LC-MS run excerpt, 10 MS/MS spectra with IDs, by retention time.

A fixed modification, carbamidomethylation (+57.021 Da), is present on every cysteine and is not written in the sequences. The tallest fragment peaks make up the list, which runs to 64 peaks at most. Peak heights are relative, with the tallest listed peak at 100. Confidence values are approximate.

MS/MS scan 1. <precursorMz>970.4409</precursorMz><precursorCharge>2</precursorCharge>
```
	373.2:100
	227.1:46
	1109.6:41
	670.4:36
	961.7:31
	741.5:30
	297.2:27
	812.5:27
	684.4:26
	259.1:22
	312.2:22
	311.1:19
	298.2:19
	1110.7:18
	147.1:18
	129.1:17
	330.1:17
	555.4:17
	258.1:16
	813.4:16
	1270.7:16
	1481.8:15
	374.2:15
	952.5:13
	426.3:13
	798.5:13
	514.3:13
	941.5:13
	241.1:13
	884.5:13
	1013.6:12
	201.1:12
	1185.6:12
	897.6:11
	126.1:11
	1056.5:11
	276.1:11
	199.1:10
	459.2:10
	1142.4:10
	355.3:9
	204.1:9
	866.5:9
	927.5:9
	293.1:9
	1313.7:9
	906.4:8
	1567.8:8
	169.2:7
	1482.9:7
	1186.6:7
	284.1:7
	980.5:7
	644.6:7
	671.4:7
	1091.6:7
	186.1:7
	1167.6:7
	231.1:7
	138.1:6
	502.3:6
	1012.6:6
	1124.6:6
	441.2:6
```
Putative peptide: EEAEPAKEEEKPAEPEQ (firm)
Elemental formula: C81H126N20O35
Intensity explained: 59%
Backbone bonds with an ion: 14 of 16
Ions assigned: [(147.1, "y1 +Q"), (276.1, "y2 +E"), (373.2, "y3 +P"), (502.3, "y4 +E"), (670.4, "y6 +PA"), (798.5, "y7 +K"), (927.5, "y8 +E"), (1056.5, "y9 +E"), (1185.6, "y10 +E"), (1313.7, "y11 +K"), (1481.8, "y13 +PA"), (741.5, "y13(2+)"), (906.4, "y16(2+) +EAE"), (259.1, "b2 +EE"), (330.1, "b3 +A"), (459.2, "b4 +E"), (884.5, "b8"), (1013.6, "b9 +E"), (1142.4, "b10 +E"), (1270.7, "b11 +K"), (1567.8, "b14 +PAE"), (129.1, "y1-18"), (258.1, "y2-18"), (355.3, "y3-18"), (555.4, "y5-18"), (1167.6, "y10-18"), (241.1, "b2-18"), (312.2, "b3-18"), (441.2, "b4-18"), (866.5, "b8-18"), (1124.6, "b10-18"), (231.1, "a2"), (961.7, "p-18(2+)"), (374.2, "y3 13C"), (671.4, "y6 13C"), (1186.6, "y10 13C"), (1482.9, "y13 13C")]

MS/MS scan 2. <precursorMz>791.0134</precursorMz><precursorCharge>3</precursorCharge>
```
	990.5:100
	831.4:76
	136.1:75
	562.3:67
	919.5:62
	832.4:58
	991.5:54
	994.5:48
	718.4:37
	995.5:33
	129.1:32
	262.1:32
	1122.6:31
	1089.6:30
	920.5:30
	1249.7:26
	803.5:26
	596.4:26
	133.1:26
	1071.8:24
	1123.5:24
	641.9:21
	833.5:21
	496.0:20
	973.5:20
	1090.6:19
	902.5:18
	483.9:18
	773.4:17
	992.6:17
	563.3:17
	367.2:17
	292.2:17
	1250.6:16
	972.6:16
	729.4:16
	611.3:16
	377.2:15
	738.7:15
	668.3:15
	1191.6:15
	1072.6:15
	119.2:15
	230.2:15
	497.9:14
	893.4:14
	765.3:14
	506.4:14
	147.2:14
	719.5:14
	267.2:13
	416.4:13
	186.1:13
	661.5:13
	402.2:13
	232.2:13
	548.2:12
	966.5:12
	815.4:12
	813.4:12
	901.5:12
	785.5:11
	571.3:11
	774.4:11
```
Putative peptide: TQHEDGYYQCVASNGVGKDDK (firm)
Elemental formula: C98H147N29O38S
Intensity explained: 73%
Backbone bonds with an ion: 17 of 20
Ions assigned: [(147.2, "y1 +K"), (262.1, "y2 +D"), (377.2, "y3 +D"), (562.3, "y5 +GK"), (661.5, "y6 +V"), (718.4, "y7 +G"), (832.4, "y8 +N"), (919.5, "y9 +S"), (990.5, "y10 +A"), (496.0, "y10(2+)"), (1089.6, "y11 +V"), (1249.7, "y12 +C"), (1071.8, "y19(2+)"), (230.2, "b2 +TQ"), (367.2, "b3 +H"), (611.3, "b5 +ED"), (668.3, "b6 +G"), (831.4, "b7 +Y"), (416.4, "b7(2+)"), (994.5, "b8 +Y"), (497.9, "b8(2+)"), (1122.6, "b9 +Q"), (641.9, "b10(2+) +C"), (129.1, "y1-18"), (815.4, "y8-17"), (901.5, "y9-18"), (813.4, "b7-18"), (136.1, "immonium Y"), (563.3, "y5 13C"), (719.5, "y7 13C"), (833.5, "y8 13C"), (920.5, "y9 13C"), (991.5, "y10 13C"), (995.5, "b8 13C"), (1090.6, "y11 13C"), (1123.5, "b9 13C"), (1250.6, "y12 13C")]

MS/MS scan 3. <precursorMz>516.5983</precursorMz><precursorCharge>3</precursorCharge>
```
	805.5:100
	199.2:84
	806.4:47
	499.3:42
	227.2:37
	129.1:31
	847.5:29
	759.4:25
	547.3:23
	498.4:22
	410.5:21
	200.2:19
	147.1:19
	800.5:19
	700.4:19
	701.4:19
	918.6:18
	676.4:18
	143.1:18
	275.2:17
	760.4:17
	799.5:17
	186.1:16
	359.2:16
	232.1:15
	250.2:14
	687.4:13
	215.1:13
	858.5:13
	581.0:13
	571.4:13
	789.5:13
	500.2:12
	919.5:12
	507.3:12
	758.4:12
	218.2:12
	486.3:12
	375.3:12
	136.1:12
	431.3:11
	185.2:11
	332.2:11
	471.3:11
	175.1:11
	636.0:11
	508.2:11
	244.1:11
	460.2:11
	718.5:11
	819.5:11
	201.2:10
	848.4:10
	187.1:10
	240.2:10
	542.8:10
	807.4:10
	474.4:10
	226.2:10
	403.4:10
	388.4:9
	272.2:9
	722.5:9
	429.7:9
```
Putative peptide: NYDAIIDSGKAPQR (good)
Elemental formula: C66H106N20O23
Intensity explained: 24%
Backbone bonds with an ion: 7 of 13
Ions assigned: [(175.1, "y1 +R"), (471.3, "y4 +APQ"), (858.5, "y8"), (429.7, "y8(2+)"), (486.3, "y9(2+) +I"), (542.8, "y10(2+) +I"), (636.0, "y12(2+) +DA"), (805.5, "b7"), (403.4, "b7(2+)"), (687.4, "b13(2+)"), (250.2, "a2"), (136.1, "immonium Y"), (806.4, "b7 13C")]

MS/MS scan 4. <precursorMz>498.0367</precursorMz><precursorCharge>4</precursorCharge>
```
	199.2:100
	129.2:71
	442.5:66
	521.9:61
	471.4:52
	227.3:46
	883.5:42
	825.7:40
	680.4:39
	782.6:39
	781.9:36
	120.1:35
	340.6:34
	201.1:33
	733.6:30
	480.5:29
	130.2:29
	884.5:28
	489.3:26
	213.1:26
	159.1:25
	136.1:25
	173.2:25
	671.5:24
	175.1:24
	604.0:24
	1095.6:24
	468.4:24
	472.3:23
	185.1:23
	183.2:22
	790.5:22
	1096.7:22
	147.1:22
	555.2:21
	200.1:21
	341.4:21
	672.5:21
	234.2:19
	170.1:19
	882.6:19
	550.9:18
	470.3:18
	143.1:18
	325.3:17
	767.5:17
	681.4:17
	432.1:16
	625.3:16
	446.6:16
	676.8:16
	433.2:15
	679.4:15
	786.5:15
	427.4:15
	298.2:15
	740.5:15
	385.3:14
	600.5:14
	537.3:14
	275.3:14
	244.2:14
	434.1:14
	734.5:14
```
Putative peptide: ILLSPLKEPDPDAEPVKK (firm)
Elemental formula: C91H153N21O28
Intensity explained: 43%
Backbone bonds with an ion: 12 of 17
Ions assigned: [(147.1, "y1 +K"), (275.3, "y2 +K"), (471.4, "y4 +PV"), (600.5, "y5 +E"), (671.5, "y6 +A"), (786.5, "y7 +D"), (883.5, "y8 +P"), (442.5, "y8(2+)"), (1095.6, "y10 +PD"), (733.6, "y13(2+) +LKE"), (781.9, "y14(2+) +P"), (521.9, "y14(3+)"), (825.7, "y15(2+) +S"), (227.3, "b2 +IL"), (427.4, "b4 +LS"), (129.2, "y1-18"), (604.0, "y11-18(2+)"), (199.2, "a2"), (884.5, "y8 13C")]

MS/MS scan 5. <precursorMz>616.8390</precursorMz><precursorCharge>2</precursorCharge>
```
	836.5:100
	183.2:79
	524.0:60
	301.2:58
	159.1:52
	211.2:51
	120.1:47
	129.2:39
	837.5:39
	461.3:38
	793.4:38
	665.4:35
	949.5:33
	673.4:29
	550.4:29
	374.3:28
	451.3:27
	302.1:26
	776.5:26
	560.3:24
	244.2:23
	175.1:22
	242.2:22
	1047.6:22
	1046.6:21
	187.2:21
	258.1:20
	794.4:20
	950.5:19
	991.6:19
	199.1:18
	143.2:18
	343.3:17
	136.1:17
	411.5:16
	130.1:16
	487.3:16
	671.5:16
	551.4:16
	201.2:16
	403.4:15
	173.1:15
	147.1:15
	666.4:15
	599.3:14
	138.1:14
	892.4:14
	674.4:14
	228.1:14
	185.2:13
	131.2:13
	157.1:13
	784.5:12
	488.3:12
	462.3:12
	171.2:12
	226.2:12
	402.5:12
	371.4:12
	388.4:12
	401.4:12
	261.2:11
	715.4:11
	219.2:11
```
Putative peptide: SVPLYLVCPGK (firm)
Elemental formula: C57H93N13O15S
Intensity explained: 37%
Backbone bonds with an ion: 6 of 10
Ions assigned: [(147.1, "y1 +K"), (301.2, "y3 +PG"), (461.3, "y4 +C"), (836.5, "y7 +YLV"), (949.5, "y8 +L"), (1046.6, "y9 +P"), (524.0, "y9(2+)"), (187.2, "b2 +SV"), (129.2, "y1-18"), (159.1, "a2"), (560.3, "y5 or b5"), (673.4, "y6 or b6"), (136.1, "immonium Y"), (462.3, "y4 13C"), (837.5, "y7 13C"), (950.5, "y8 13C")]

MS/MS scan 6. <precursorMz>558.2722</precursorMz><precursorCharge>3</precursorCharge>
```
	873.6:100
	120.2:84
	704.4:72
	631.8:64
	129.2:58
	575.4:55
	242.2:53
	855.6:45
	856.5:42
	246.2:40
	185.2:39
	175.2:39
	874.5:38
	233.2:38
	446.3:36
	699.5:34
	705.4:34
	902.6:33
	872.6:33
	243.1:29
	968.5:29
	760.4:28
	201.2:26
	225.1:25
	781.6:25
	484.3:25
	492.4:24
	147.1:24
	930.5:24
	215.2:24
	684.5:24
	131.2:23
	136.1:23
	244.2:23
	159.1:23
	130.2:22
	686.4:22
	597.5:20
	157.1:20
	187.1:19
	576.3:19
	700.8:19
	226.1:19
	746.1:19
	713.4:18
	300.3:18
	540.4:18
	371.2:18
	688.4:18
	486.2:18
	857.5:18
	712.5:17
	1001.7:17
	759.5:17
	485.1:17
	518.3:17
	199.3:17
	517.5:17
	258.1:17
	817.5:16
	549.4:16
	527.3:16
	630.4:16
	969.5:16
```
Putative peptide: LQELENELEEAEAR (firm)
Elemental formula: C69H113N19O29
Intensity explained: 24%
Backbone bonds with an ion: 9 of 13
Ions assigned: [(175.2, "y1 +R"), (246.2, "y2 +A"), (446.3, "y4 +AE"), (575.4, "y5 +E"), (704.4, "y6 +E"), (817.5, "y7 +L"), (242.2, "b2 +LQ"), (371.2, "b3 +E"), (484.3, "b4 +L"), (157.1, "y1-18"), (686.4, "y6-18"), (576.3, "y5 13C"), (705.4, "y6 13C")]

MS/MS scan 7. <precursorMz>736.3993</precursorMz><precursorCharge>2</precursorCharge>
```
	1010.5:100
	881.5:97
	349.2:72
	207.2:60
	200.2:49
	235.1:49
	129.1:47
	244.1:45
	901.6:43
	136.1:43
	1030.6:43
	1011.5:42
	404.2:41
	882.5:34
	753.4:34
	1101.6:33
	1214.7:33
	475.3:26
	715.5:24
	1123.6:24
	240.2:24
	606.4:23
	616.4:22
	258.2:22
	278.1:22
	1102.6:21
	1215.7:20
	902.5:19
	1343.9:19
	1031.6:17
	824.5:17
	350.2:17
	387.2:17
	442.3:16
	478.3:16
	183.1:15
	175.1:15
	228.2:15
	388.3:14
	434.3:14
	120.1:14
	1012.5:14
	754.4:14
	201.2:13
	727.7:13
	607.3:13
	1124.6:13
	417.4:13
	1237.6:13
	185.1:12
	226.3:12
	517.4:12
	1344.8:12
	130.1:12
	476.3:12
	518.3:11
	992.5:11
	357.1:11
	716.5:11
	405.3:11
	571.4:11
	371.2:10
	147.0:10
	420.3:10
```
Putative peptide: KELAEWVVENVR (firm)
Elemental formula: C66H106N18O20
Intensity explained: 29%
Backbone bonds with an ion: 10 of 11
Ions assigned: [(175.1, "y1 +R"), (388.3, "y3 +NV"), (517.4, "y4 +E"), (616.4, "y5 +V"), (715.5, "y6 +V"), (901.6, "y7 +W"), (1030.6, "y8 +E"), (1101.6, "y9 +A"), (1214.7, "y10 +L"), (1343.9, "y11 +E"), (258.2, "b2 +KE"), (442.3, "b4 +LA"), (571.4, "b5 +E"), (240.2, "b2-18"), (371.2, "b3 or y3-17"), (727.7, "p-18(2+)"), (716.5, "y6 13C"), (902.5, "y7 13C"), (1031.6, "y8 13C"), (1102.6, "y9 13C"), (1215.7, "y10 13C"), (1344.8, "y11 13C")]

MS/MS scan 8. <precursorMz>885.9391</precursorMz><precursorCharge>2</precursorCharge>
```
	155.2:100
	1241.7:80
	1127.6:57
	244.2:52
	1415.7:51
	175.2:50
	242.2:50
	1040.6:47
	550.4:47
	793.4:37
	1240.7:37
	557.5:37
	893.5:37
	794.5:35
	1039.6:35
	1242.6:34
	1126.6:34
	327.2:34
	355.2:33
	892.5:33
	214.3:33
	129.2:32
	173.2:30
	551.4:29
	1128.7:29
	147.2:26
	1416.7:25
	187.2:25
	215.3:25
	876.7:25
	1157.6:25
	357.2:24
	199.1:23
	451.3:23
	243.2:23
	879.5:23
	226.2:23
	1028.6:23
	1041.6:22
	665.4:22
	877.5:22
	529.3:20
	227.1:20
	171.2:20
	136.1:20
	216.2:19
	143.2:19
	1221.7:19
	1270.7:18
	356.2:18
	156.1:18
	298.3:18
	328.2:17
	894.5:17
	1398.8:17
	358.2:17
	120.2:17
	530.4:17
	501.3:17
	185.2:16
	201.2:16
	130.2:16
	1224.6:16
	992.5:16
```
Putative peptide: DQEGALEDINEPVTIK (good)
Elemental formula: C75H123N19O30
Intensity explained: 20%
Backbone bonds with an ion: 7 of 15
Ions assigned: [(147.2, "y1 +K"), (557.5, "y5"), (1028.6, "y9"), (1157.6, "y10 +E"), (1270.7, "y11 +L"), (1398.8, "y13 +GA"), (244.2, "b2 +DQ"), (501.3, "b5 +EGA"), (129.2, "y1-18"), (242.2, "y2-18"), (226.2, "b2-18"), (355.2, "b3-18"), (876.7, "p-18(2+)")]

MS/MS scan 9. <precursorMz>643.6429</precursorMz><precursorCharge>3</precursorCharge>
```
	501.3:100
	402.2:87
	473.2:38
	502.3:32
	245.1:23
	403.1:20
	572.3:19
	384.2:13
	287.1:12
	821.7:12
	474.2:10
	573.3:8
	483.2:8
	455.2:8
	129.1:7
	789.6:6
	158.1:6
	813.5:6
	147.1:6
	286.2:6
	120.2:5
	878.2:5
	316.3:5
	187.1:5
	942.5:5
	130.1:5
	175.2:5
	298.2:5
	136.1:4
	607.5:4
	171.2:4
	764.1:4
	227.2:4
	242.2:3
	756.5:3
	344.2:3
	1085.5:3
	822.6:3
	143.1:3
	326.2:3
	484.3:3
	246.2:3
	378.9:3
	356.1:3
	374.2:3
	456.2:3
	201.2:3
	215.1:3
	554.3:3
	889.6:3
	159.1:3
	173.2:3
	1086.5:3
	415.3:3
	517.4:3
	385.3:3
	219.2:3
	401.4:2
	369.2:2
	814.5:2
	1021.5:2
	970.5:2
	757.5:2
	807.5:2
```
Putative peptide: SSIDEALKDYEDLM[+15.9949]GVK (good)
Elemental formula: C82H133N19O32S
Intensity explained: 9%
Backbone bonds with an ion: 7 of 16
Ions assigned: [(807.5, "y7"), (970.5, "y8 +Y"), (1085.5, "y9 +D"), (607.5, "y10(2+) +K"), (764.1, "y13(2+) +EAL"), (821.7, "y14(2+) +D"), (175.2, "b2 +SS"), (129.1, "y1-18"), (286.2, "y3-17"), (136.1, "immonium Y"), (1086.5, "y9 13C")]

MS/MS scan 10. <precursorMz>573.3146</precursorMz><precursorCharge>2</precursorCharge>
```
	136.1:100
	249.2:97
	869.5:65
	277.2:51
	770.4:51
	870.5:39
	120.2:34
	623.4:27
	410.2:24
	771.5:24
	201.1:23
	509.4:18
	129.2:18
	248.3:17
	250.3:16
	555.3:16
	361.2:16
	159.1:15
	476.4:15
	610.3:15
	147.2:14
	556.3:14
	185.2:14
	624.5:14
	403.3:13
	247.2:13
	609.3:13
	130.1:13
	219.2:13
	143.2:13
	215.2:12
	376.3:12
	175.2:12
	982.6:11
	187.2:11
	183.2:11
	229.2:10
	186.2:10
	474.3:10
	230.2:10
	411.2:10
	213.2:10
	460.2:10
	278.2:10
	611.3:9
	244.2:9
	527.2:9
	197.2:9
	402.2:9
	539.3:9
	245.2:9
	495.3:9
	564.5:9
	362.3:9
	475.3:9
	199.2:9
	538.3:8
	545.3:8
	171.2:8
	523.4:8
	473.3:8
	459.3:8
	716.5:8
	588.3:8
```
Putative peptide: YLVFFDITK (firm)
Elemental formula: C58H84N10O14
Intensity explained: 47%
Backbone bonds with an ion: 8 of 8
Ions assigned: [(147.2, "y1 +K"), (248.3, "y2 +T"), (361.2, "y3 +I"), (476.4, "y4 +D"), (623.4, "y5 +F"), (770.4, "y6 +F"), (869.5, "y7 +V"), (982.6, "y8 +L"), (277.2, "b2 +YL"), (376.3, "b3 +V"), (523.4, "b4 +F"), (129.2, "y1-18"), (459.3, "y4-17"), (249.2, "a2"), (564.5, "p-18(2+)"), (120.2, "immonium F"), (624.5, "y5 13C"), (771.5, "y6 13C"), (870.5, "y7 13C")]

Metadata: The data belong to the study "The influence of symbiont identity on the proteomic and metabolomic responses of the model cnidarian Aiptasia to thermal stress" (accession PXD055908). The biological source of the sample is Exaiptasia diaphana. Recorded for this sample: material: host tissue fraction (symbionts removed). Digestion protease: trypsin. These are HCD spectra acquired on Orbitrap Fusion Lumos. MS2 resolution: low (0.5 m/z tolerance).